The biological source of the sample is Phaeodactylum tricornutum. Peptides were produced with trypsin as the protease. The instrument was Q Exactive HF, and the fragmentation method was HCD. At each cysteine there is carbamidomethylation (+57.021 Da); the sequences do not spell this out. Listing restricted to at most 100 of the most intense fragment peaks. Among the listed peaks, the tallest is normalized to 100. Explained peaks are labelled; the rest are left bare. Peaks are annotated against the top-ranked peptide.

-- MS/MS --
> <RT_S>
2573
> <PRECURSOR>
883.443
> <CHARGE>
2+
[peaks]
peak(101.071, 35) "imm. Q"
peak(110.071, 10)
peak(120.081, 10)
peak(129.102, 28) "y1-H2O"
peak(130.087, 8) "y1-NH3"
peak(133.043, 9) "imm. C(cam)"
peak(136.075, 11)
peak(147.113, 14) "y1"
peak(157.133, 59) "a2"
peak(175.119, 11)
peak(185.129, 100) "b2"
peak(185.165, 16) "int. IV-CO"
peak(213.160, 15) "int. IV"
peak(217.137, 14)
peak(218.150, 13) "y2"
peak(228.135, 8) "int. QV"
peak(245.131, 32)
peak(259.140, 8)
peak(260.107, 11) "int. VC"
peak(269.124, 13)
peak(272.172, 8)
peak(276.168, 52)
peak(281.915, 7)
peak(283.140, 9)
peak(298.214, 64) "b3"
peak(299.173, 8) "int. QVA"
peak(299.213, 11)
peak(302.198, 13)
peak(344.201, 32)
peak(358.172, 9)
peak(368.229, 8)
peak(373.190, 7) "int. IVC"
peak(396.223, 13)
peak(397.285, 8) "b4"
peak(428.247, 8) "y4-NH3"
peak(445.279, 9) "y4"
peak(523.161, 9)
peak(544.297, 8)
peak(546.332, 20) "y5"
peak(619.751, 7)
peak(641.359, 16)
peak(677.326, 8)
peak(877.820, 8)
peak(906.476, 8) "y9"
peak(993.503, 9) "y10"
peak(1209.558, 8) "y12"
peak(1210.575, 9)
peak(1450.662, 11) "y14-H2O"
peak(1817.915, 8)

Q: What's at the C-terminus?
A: Lysine (K)

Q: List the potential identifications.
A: AIIVCSESGMTATQVAK [99%]